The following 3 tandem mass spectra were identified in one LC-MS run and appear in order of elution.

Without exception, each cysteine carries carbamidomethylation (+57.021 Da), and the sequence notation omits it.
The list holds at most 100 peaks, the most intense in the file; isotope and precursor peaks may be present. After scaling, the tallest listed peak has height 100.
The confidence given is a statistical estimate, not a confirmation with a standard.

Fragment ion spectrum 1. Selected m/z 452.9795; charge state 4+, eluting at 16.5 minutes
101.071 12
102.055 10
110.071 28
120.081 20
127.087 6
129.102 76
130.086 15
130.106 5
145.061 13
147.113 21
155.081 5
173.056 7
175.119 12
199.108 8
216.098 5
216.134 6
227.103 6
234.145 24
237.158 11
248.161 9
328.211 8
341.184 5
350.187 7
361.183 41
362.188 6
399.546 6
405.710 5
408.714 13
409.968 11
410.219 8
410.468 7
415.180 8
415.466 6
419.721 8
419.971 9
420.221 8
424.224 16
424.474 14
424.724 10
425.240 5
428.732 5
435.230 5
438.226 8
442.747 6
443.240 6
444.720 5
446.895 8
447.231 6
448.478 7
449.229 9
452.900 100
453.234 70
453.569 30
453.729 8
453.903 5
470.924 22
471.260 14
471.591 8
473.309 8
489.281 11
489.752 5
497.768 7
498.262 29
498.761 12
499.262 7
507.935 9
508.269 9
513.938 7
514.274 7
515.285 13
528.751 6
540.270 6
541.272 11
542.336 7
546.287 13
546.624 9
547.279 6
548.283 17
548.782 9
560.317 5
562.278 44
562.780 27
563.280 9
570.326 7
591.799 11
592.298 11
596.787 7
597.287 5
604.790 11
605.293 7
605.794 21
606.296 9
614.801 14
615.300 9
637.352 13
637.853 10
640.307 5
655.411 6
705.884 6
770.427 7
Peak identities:
| m/z | ion |
|---|---|
| 102.055 | immonium E |
| 110.071 | immonium H |
| 145.061 | a2 |
| 173.056 | b2 |
| 175.119 | y1 |
| 361.183 | y3 |
| 362.188 | y3 13C |
| 409.968 | y15++++ |
| 410.219 | y15++++ 13C |
| 410.468 | y15++++ 13C2 |
| 424.224 | y16++++ |
| 424.474 | y16++++ 13C |
| 424.724 | y16++++ 13C2 |
| 425.240 | y12+++ |
| 448.478 | precursor-H2O++++ |
| 470.924 | y13+++ |
| 471.260 | y13+++ 13C |
| 471.591 | y13+++ 13C2 |
| 489.281 | y4 |
| 513.938 | y14+++ |
| 514.274 | y14+++ 13C |
| 546.287 | y15+++ |
| 546.624 | y15+++ 13C |
| 560.317 | y5 |
| 637.352 | y12++ |
| 637.853 | y12++ 13C |
| 705.884 | y13++ |
Candidates, best first:
1. DGPEHATRLNGTAKGER [99%]
Formula: C73H121N27O27
Precursor neutral mass: 1807.889 Da

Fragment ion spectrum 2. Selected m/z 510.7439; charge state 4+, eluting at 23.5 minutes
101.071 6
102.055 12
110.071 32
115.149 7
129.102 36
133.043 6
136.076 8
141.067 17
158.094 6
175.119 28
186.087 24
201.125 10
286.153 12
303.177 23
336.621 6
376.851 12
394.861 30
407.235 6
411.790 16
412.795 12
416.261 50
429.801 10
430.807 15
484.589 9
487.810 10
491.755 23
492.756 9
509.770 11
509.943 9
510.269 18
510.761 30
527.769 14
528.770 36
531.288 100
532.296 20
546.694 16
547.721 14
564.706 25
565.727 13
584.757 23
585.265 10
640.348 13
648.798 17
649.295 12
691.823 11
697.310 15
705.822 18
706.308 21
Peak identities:
| m/z | ion |
|---|---|
| 101.071 | immonium Q |
| 102.055 | immonium E |
| 110.071 | immonium H |
| 158.094 | a2 |
| 175.119 | y1 |
| 186.087 | b2 |
| 286.153 | y2-NH3 |
| 303.177 | y2 |
| 416.261 | y3 |
| 531.288 | y4 |
| 532.296 | y4 13C |
| 584.757 | b10++ |
Candidates, best first:
1. ANMDKDELHNQNVDLQR [90%]
Formula: C82H134N28O31S
Precursor neutral mass: 2038.946 Da

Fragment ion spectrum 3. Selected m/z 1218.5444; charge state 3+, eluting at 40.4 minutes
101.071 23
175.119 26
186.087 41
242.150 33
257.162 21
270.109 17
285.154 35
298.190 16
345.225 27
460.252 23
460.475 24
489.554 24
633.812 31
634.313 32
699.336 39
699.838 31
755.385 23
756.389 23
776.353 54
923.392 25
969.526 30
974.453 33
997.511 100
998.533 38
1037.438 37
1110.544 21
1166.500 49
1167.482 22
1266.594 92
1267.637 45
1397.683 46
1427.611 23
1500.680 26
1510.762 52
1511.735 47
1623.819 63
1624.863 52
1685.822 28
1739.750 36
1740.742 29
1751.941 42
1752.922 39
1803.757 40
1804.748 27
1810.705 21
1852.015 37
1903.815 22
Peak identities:
| m/z | ion |
|---|---|
| 101.071 | immonium Q |
| 175.119 | y1 |
| 186.087 | b3 |
| 242.150 | int LQ |
| 257.162 | y2-NH3 |
| 270.109 | int PGD |
| 285.154 | b4 |
| 345.225 | y3 |
| 460.252 | y4 |
| 633.812 | b14++ |
| 634.313 | b14++ 13C |
| 699.336 | b15++ |
| 699.838 | b15++ 13C |
| 755.385 | b9 |
| 756.389 | b9 13C |
| 776.353 | y7 |
| 923.392 | y8 |
| 997.511 | b11 |
| 1037.438 | y9 |
| 1166.500 | y10 |
| 1266.594 | b14 |
| 1427.611 | y12 |
| 1510.762 | b16 |
| 1623.819 | b17 |
Candidates, best first:
1. GGAVAADGRIEPGDMLLQVNDM[Oxidation]NFENM[Oxidation]SNDDAVR [90%]
Formula: C148H237N45O57S3
Precursor neutral mass: 3652.611 Da

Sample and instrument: Origin (species): Homo sapiens. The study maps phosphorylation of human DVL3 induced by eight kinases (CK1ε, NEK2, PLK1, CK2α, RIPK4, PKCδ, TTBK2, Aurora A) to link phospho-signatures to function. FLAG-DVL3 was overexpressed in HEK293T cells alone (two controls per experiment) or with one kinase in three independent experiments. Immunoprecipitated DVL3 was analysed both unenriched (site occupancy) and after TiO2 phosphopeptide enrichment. FLAG-DVL3 immunoprecipitation, SDS-PAGE band excision, trypsin then chymotrypsin in-gel digestion; 1/10 analysed directly, 9/10 TiO2 phosphopeptide enriched; nanoLC C18 65 min gradient, Orbitrap Elite top10 DDA with HCD. Sample conditions: strain: HEK293T; material: cells, anti-FLAG immunoprecipitate (DVL3 gel band); genotype: FLAG-DVL3 overexpression; treatment: RIPK4 co-expression; extract: TiO2 phosphopeptide enrichment. Digested with trypsin. MS instrument: LTQ Orbitrap Elite | fragmentation: HCD.